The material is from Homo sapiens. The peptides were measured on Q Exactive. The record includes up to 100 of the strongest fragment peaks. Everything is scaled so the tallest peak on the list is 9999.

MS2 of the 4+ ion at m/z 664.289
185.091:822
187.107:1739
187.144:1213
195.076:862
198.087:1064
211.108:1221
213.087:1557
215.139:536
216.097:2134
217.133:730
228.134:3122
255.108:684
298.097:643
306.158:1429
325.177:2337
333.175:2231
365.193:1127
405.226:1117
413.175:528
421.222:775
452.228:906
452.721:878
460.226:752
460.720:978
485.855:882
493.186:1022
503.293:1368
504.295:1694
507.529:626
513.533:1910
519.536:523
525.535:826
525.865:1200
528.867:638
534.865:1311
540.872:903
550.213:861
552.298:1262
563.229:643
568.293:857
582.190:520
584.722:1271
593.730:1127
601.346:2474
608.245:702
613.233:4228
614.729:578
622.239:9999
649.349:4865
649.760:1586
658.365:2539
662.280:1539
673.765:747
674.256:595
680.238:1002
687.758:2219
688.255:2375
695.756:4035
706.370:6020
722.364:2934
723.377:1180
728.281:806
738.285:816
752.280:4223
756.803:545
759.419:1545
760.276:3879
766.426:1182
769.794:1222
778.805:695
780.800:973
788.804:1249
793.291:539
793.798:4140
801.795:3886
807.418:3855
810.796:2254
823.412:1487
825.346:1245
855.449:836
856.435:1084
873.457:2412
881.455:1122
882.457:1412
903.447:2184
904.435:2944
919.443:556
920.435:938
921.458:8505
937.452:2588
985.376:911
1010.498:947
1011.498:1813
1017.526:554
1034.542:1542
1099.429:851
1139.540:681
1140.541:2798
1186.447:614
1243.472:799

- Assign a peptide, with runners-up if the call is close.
  VQHC[+57.0215]HYC[+57.0215]GGSGM[+15.9949]ETINTGPFVMR [very high]

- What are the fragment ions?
  622.239  b11++
921.458  y8
706.370  y6
649.349  y5
613.233  b11-H2O++
695.756  b12++
801.795  b14-H2O++
760.276  b13++
807.418  y7
228.134  b2
904.435  y8-NH3
325.177  y5++
810.796  b14++
903.447  y8-H2O
216.097  internal NT
1034.542  y9
662.280  b5
306.158  y2
584.722  b10-H2O++
552.298  y4
825.346  b6
211.108  b2-NH3
187.144  internal TI-CO
365.193  b3
593.730  b10++
405.226  y3
198.087  internal NT-H2O
493.186  b7++
985.376  b7
452.228  y8-H2O++
540.872  b14+++
452.721  y8-NH3++
550.213  b9++
568.293  y10++
1099.429  b9
1243.472  b11
298.097  internal HC[+57.0215]
1186.447  b10
1017.526  y9-NH3
215.139  internal TI
413.175  b6++

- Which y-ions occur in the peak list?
  y2, y3, y4, y5, y6, y7, y8, y9 and y10.

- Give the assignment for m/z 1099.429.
  The peak at m/z 1099.429 comes from b9, that is, the first 9 residues (VQHCHYCGG), charge 1+.

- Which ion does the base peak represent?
  The signal at m/z 622.239 corresponds to b11++, namely the first 11 residues (VQHCHYCGGSG), charge 2+.

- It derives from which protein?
  DnaJ homolog subfamily A member 3, mitochondrial (DNAJA3, Q96EY1), residues 250 to 272.